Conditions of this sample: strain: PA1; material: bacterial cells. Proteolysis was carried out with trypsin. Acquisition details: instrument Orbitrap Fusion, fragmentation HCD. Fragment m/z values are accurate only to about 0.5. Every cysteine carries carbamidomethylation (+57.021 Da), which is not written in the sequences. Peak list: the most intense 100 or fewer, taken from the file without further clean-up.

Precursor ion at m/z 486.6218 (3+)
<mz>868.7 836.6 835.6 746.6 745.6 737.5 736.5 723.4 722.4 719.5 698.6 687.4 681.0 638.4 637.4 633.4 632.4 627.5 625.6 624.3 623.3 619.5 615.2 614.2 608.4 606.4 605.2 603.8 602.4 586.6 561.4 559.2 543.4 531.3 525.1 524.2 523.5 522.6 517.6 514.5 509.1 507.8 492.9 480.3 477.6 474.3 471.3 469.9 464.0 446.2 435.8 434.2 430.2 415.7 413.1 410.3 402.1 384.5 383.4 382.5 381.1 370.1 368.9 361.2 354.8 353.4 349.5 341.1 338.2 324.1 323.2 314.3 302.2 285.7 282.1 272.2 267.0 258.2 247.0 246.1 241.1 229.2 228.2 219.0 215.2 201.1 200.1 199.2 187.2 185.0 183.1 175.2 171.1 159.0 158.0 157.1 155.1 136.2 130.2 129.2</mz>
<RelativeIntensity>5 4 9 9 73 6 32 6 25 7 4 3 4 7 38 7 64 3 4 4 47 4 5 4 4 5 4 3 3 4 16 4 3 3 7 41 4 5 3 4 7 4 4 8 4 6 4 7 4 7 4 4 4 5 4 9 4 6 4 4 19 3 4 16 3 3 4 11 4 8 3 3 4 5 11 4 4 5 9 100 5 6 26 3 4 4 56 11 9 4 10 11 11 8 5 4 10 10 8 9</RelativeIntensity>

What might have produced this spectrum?
* NLKPLAVVVYDAR (99%)

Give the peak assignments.
imm Y at 136.2, y1 at 175.2, a2 at 200.1, b2 at 228.2, y2 at 246.1, y3 at 361.2, y4 at 524.2, y4 isotope at 525.1, y5 at 623.3, y5 isotope at 624.3, b6 at 637.4, b6 isotope at 638.4, y6 at 722.4, y6 isotope at 723.4, b7 at 736.5, b7 isotope at 737.5, b8 at 835.6, b8 isotope at 836.6

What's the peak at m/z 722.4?
Ion: y6. m/z: 722.4. Corresponds to the last 6 residues (VVYDAR), charge 1+.

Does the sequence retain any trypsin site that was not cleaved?
Count: 0.

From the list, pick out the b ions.
b2, b6, b7 and b8.